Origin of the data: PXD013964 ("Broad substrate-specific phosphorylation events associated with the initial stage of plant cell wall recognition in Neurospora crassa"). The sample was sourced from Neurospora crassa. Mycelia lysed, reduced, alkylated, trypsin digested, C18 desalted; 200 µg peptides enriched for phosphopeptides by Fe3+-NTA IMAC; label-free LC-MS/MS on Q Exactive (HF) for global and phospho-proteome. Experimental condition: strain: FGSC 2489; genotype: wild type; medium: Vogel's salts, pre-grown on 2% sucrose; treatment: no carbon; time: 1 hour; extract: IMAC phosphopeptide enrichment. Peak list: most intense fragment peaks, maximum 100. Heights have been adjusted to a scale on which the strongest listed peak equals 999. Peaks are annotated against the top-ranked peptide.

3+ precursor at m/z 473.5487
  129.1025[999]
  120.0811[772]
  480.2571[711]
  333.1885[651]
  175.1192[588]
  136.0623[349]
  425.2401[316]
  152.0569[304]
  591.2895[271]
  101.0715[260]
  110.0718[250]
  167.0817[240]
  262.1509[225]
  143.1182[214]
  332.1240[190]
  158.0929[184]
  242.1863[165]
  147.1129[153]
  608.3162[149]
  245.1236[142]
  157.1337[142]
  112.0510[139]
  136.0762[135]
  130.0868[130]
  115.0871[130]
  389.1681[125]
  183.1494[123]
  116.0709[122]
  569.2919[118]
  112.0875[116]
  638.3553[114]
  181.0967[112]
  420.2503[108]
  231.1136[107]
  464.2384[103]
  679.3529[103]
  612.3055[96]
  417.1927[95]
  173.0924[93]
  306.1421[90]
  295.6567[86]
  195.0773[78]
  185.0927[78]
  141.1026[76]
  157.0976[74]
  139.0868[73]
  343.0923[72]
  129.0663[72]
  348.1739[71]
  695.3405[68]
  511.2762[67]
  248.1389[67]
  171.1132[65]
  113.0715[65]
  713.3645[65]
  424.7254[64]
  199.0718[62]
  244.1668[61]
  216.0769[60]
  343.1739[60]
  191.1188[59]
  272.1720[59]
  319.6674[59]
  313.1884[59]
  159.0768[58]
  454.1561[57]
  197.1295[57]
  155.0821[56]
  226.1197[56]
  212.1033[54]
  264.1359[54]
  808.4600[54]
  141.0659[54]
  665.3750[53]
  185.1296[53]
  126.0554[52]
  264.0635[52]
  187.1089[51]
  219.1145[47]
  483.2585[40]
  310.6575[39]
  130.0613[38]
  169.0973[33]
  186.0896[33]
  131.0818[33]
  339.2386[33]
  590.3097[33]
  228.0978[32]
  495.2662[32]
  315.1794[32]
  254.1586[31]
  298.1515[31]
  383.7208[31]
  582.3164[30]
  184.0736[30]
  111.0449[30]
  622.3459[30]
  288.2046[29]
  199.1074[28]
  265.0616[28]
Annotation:
m/z 175.12: y1 +R
m/z 262.15: y2 +S
m/z 333.19: y3 +A
m/z 480.26: y4 +F
m/z 608.32: y5 +Q
m/z 242.19: b2 +LK
m/z 212.10: b3^2+ +T[Phospho]
m/z 158.09: y1-17
m/z 245.12: y2-17
m/z 315.18: y3-18
m/z 590.31: y5-18
m/z 591.29: y5-17
m/z 295.66: y5-18^2+
m/z 612.31: b6-98
m/z 306.14: int FAS
m/z 101.07: Q immonium
m/z 112.09: R-17 immonium
m/z 120.08: F immonium
Interpretation: LKT[Phospho]DDGTQFASR - 80% / LKTDDGT[Phospho]QFASR - 15%